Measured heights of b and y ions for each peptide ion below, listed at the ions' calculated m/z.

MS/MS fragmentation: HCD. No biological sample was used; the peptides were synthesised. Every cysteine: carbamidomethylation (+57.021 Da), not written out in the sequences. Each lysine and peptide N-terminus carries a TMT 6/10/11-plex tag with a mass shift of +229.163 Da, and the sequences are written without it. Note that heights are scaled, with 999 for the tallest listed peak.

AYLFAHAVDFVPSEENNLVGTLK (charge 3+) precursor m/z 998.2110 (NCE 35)
301.21	30	b1
376.28	200	y1
464.27	50	b2
466.76	450	b6²⁺
489.36	100	y2
502.28	460	b7²⁺
551.82	150	b8²⁺
577.35	110	b3
590.41	70	y3
609.33	999	b9²⁺
647.43	500	y4
682.86	190	b10²⁺
724.42	200	b4
732.40	70	b11²⁺
746.50	290	y5
765.42	10	y12²⁺
795.46	529	b5
859.58	90	y6
932.52	120	b6
973.62	50	y7
1003.56	90	b7
1010.50	10	b16²⁺
1067.53	20	b17²⁺
1087.67	60	y8
1102.62	60	b8
1216.71	50	y9
1217.65	140	b9
1345.75	10	y10
1346.71	10	y22²⁺
1364.72	90	b10
1432.78	30	y11
1463.79	130	b11
1529.84	300	y12
1628.91	20	y13

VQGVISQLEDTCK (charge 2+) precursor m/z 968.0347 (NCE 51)
329.24	899	b1
376.28	160	y1
457.30	819	b2
514.32	999	b3
536.31	100	y2
613.39	360	b4
637.35	80	y3
726.47	80	b5
752.38	20	y4
813.50	40	b6
881.42	10	y5

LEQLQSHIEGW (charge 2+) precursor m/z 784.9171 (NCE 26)
205.10	20	y1
262.12	30	y2
343.25	10	b1
391.16	20	y3
472.30	30	b2
504.25	40	y4
533.30	659	b7²⁺
589.84	559	b8²⁺
600.36	40	b3
641.30	70	y5
654.36	999	b9²⁺
682.87	480	b10²⁺
713.44	60	b4
728.34	70	y6
841.50	200	b5
856.39	20	y7
928.53	230	b6
969.48	10	y8
1065.59	140	b7
1178.67	40	b8
1226.58	20	y10

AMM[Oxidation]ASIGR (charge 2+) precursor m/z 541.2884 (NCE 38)
175.12	999	y1
232.14	120	y2
301.21	549	b1
345.22	140	y3
432.26	470	y4
503.29	350	y5
579.28	160	b3
650.33	190	y6
737.35	280	b5
781.37	50	y7
850.44	70	b6
907.46	50	b7

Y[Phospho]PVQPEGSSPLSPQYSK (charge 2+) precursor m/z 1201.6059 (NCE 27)
376.28	160	y1
463.31	190	y2
473.20	999	b1
570.25	10	b2
626.37	100	y3
669.32	210	b3
754.43	30	y4
797.38	919	b4
803.42	60	y13²⁺
851.48	639	y5
867.45	10	y14²⁺
894.43	20	b5
938.51	260	y6
965.51	260	y16²⁺
1023.47	240	b6
1051.60	20	y7
1080.50	50	b7
1148.65	370	y8
1167.53	50	b8
1235.68	140	y9
1254.56	80	b9
1322.72	40	y10
1351.61	20	b10
1379.74	150	y11
1464.70	130	b11
1508.78	20	y12
1551.73	60	b12
1605.83	470	y13
1733.89	60	y14
1776.84	20	b14
1930.01	190	y16
1939.90	20	b15

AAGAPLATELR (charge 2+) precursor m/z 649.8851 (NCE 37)
175.12	609	y1
288.20	969	y2
301.21	509	b1
372.24	270	b2
417.25	40	y3
429.27	310	b3
500.30	999	b4
518.29	60	y4
589.33	70	y5
597.36	80	b5
702.41	30	y6
710.44	410	b6
781.48	340	b7
799.47	440	y7
870.50	100	y8
882.52	170	b8
927.53	350	y9
998.56	509	y10
1011.57	470	b9
1124.65	160	b10

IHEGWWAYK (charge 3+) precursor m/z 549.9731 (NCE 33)
240.66	50	b2²⁺
270.17	30	y2²⁺
305.18	90	b3²⁺
333.69	290	b4²⁺
343.25	90	b1
376.28	440	y1
398.73	30	y4²⁺
426.73	360	b5²⁺
480.31	170	b2
491.77	20	y5²⁺
519.77	230	b6²⁺
520.28	100	y6²⁺
539.34	929	y2
555.29	100	b7²⁺
609.36	150	b3
610.38	999	y3
666.38	320	b4
796.46	240	y4
852.46	240	b5
982.53	20	y5
1038.54	10	b6
1039.56	20	y6

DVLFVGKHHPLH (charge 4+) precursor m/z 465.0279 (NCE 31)
156.08	999	y1
252.14	70	y4²⁺
269.16	60	y2
320.67	60	y5²⁺
345.20	170	b1
352.21	70	y7³⁺
366.21	340	y3
385.23	110	y8³⁺
434.25	100	y9³⁺
444.27	549	b2
452.28	140	b8³⁺
471.95	20	y10³⁺
497.97	280	b9³⁺
499.30	40	y6²⁺
503.27	40	y4
527.81	460	y7²⁺
530.32	120	b10³⁺
557.35	589	b3
568.01	569	b11³⁺
577.34	350	y8²⁺
609.39	250	b7²⁺
640.33	30	y5
650.88	280	y9²⁺
677.92	380	b8²⁺
704.42	280	b4
707.42	20	y10²⁺
746.45	40	b9²⁺
803.49	30	b5

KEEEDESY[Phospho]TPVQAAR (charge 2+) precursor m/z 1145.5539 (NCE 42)
175.12	999	y1
246.16	290	y2
317.19	370	y3
445.25	430	y4
544.32	80	y5
587.43	589	b1
641.37	649	y6
653.33	250	b7²⁺
716.47	310	b2
742.42	90	y7
774.85	110	b8²⁺
825.37	140	b9²⁺
845.51	220	b3
974.56	150	b4
1072.48	100	y9
1089.58	529	b5
1201.52	130	y10
1218.63	150	b6
1305.66	80	b7

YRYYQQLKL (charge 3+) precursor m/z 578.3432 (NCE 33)
132.10	90	y1
275.17	210	b2²⁺
356.70	90	b3²⁺
365.75	30	y4²⁺
393.23	70	b1
438.23	130	b4²⁺
489.36	999	y2
502.26	270	b5²⁺
549.33	40	b2
566.29	400	b6²⁺
602.44	819	y3
622.83	170	b7²⁺
670.90	40	y8²⁺
730.50	370	y4
858.56	60	y5
875.46	50	b4
1003.52	60	b5
1021.62	50	y6
1131.58	40	b6
1244.66	60	b7

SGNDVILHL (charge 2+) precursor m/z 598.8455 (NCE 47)
269.16	160	y2
317.20	30	b1
374.22	30	b2
488.27	70	b3
603.29	999	b4
702.36	270	b5
815.45	70	b6